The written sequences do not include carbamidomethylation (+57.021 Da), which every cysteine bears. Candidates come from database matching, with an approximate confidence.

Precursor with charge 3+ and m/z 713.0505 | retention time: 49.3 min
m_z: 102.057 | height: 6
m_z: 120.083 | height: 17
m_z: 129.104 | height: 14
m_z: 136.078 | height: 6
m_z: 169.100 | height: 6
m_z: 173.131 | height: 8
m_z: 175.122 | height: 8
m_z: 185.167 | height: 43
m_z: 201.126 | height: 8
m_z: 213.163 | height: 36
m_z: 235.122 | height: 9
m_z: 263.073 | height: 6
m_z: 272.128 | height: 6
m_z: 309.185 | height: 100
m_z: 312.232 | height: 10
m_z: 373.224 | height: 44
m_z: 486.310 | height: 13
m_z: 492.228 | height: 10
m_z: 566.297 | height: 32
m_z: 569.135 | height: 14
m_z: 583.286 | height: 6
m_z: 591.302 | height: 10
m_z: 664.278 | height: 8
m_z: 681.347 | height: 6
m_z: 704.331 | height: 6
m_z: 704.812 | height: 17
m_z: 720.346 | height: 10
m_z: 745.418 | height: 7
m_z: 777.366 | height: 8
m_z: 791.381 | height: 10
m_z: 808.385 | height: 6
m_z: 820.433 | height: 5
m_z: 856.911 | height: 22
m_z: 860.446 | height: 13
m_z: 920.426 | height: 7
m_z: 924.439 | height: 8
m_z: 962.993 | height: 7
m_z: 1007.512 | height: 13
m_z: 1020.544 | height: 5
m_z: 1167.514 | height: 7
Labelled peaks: 492.23 y4; 591.30 y5 +V; 720.35 y6 +E; 791.38 y7 +A; 920.43 y8 +E; 808.39 y15^2; 856.91 y16^2 +P; 962.99 y18^2 +VL; 213.16 b2 +VL; 312.23 b3 +V; 129.10 y1-H2O; 201.13 y2-NH3; 185.17 a2; 102.06 imm E
Plausible peptides:
1) VLVLPHLGASTEEAEVNCAK: fairly high
Theoretical neutral mass: 2136.0885 Da
Explained intensity: 35%
Organism: Carnobacterium maltaromaticum
Measured neutral mass: 2136.130 Da
Stretches of unproven order: V1-L2, H6-E12, N17-K20

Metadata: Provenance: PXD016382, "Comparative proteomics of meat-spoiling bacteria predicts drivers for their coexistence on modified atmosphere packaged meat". The sample: material: bacterial cells; medium: meat simulation medium; time: exponential growth phase. The enzyme used for digestion was trypsin. The measurements used Q Exactive HF-X as the mass spectrometer and HCD for fragmentation.